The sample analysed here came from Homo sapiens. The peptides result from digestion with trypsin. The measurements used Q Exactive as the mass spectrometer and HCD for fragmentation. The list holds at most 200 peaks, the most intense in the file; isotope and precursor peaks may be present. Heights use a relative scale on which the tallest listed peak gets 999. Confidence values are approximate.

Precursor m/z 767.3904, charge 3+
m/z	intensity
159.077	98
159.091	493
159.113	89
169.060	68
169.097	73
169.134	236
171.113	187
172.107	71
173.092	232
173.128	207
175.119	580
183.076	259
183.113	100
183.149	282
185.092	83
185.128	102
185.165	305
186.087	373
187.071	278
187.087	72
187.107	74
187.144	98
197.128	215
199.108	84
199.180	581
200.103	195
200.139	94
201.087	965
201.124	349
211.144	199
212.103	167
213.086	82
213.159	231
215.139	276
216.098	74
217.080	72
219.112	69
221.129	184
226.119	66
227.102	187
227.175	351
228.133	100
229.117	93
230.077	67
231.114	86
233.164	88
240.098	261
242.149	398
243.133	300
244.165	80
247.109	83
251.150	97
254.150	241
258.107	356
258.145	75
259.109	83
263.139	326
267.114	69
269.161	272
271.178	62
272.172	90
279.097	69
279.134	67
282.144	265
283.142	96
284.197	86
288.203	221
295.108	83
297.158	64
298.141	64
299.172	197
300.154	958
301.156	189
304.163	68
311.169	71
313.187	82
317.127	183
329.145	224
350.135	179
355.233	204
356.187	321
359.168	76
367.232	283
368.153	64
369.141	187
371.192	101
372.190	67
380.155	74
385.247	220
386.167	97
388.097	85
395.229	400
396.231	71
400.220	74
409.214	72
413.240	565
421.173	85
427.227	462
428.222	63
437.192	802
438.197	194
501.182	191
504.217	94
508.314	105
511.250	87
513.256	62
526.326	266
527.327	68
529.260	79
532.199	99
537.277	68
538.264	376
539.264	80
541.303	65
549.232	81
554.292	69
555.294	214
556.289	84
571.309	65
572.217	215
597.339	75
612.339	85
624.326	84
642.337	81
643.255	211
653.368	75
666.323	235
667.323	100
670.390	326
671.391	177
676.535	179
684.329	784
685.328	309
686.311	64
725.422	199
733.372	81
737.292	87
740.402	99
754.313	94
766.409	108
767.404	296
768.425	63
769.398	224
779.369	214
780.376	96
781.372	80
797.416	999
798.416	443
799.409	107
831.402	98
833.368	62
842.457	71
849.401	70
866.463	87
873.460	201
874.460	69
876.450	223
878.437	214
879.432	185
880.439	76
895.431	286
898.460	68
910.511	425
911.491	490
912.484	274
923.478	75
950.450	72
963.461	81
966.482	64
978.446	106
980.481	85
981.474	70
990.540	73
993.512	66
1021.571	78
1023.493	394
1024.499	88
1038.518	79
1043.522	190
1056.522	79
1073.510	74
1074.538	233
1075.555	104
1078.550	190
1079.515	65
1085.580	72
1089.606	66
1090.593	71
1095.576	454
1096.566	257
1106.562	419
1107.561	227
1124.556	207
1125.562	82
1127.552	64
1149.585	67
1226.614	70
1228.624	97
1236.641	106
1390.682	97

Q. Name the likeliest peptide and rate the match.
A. EAVLIQAGEYMGQLLEQASLH
ID confidence: firm
Close rivals: none

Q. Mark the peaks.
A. 173.09 a2 | 183.08 b2-H2O | 201.09 b2 | 240.10 int(AGE-H2O) | 251.15 y2-H2O | 258.11 int(AGE) | 259.11 int(AGE) iso1 | 269.16 y2 | 282.14 b3-H2O | 284.20 int(AVL) | 299.17 int(GQL) | 300.15 b3 | 301.16 b3 iso1 | 313.19 int(IQA) | 317.13 int(MGQ) | 329.15 int(EQA) | 350.14 int(GEY) | 355.23 int(LIQ) | 356.19 y3 | 371.19 int(LEQ) | 385.25 a4 | 386.17 int(QAGE) | 395.23 b4-H2O | 396.23 b4-H2O iso1 | 400.22 int(QASL) | 409.21 y4-H2O | 413.24 b4 | 421.17 int(AGEY) | 427.23 y4 | 508.31 b5-H2O | 526.33 b5 | 527.33 b5 iso1 | 537.28 y5-H2O | 538.26 y5-NH3 | 539.26 y5-NH3 iso1 | 555.29 y5 | 666.32 y6-H2O | 667.32 y6-H2O iso1 | 684.33 y6 | 685.33 y6 iso1 | 725.42 b7 | 779.37 y14-H2O^2+ | 797.42 y7 | 798.42 y7 iso1 | 910.51 y8 | 911.49 b9 | 1056.52 b10-H2O | 1074.54 b10 | 1078.55 y10-NH3 | 1095.58 y10 | 1226.61 y11 | 1390.68 b13

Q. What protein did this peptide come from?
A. Coagulation factor XIII A chain (F13A1, P00488), residues 586 to 606.